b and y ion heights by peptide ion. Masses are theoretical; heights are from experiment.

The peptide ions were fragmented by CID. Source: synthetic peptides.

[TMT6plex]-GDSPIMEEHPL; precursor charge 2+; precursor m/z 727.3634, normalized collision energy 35
229.155 9 = y2
366.214 3 = y3
378.173 2 = y6^2+
402.219 11 = b2
489.251 6 = b3
495.256 4 = y4
526.758 2 = y9^2+
613.290 100 = b9^2+
624.299 2 = y5
661.816 18 = b10^2+
699.387 21 = b5
755.339 2 = y6
830.428 15 = b6
959.471 25 = b7
965.476 2 = y8
1052.508 6 = y9
1088.513 66 = b8
1225.572 22 = b9

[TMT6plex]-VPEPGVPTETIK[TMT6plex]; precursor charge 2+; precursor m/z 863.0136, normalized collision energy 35
329.239 41 = b1
376.276 13 = y1
426.291 1 = b2
459.279 9 = y6^2+
489.360 6 = y2
555.334 31 = b3
585.850 40 = y9^2+
590.407 14 = y3
698.898 23 = y11^2+
709.408 4 = b5
719.450 4 = y4
808.477 30 = b6
820.498 2 = y5
917.551 92 = y6
1016.619 3 = y7
1073.640 2 = y8
1135.620 5 = b9
1170.693 54 = y9
1236.667 2 = b10
1299.736 2 = y10
1349.751 6 = b11
1396.788 100 = y11

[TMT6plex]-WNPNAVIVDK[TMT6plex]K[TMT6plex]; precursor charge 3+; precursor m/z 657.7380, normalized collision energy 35
367.270 100 = y2^2+
376.276 11 = y1
416.250 20 = b1
424.784 11 = y3^2+
474.318 21 = y4^2+
530.292 52 = b2
530.860 16 = y5^2+
580.394 6 = y6^2+
615.913 6 = y7^2+
627.345 1 = b3
672.934 2 = y8^2+
721.461 75 = y9^2+
733.534 16 = y2
741.388 4 = b4
778.482 32 = y10^2+
798.469 9 = b10^2+
812.425 14 = b5
848.561 15 = y3
911.494 19 = b6
947.629 16 = y4
1024.578 10 = b7
1060.713 14 = y5
1123.646 4 = b8
1159.781 2 = y6
1230.819 1 = y7
1238.673 37 = b9
1441.914 2 = y9

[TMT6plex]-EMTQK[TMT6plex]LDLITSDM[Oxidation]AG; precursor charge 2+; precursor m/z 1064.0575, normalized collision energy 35
597.218 6 = y6
652.868 81 = b7^2+
709.410 22 = b8^2+
710.303 16 = y7
719.360 3 = b4
765.952 56 = b9^2+
816.476 25 = b10^2+
823.387 3 = y8
859.992 9 = b11^2+
917.505 100 = b12^2+
991.023 34 = b13^2+
1026.542 31 = b14^2+
1076.617 6 = b5
1189.702 9 = b6
1304.728 31 = b7
1417.812 12 = b8
1530.897 19 = b9

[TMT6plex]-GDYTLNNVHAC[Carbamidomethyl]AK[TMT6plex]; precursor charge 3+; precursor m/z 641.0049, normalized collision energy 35
376.276 16 = y1
402.219 11 = b2
408.223 47 = y5^2+
447.313 26 = y2
457.758 6 = y6^2+
565.282 4 = b3
607.344 85 = y3
622.317 45 = b9^2+
628.343 4 = y9^2+
657.836 33 = b10^2+
666.330 18 = b4
678.381 100 = y4
737.851 9 = b11^2+
773.370 9 = b12^2+
779.414 18 = b5
815.440 58 = y5
817.912 2 = y12^2+
893.457 13 = b6
914.508 3 = y6
1007.500 27 = b7
1106.568 50 = b8

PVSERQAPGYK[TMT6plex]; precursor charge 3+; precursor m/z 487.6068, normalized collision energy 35
197.128 4 = b2
347.210 21 = y4^2+
349.185 2 = b6^2+
376.276 8 = y1
382.729 1 = y5^2+
384.704 6 = b7^2+
433.230 2 = b8^2+
461.741 2 = b9^2+
524.809 3 = y7^2+
539.339 4 = y2
543.272 3 = b10^2+
589.330 2 = y8^2+
596.361 6 = y3
632.846 100 = y9^2+
682.380 14 = y10^2+
693.413 9 = y4
768.400 8 = b7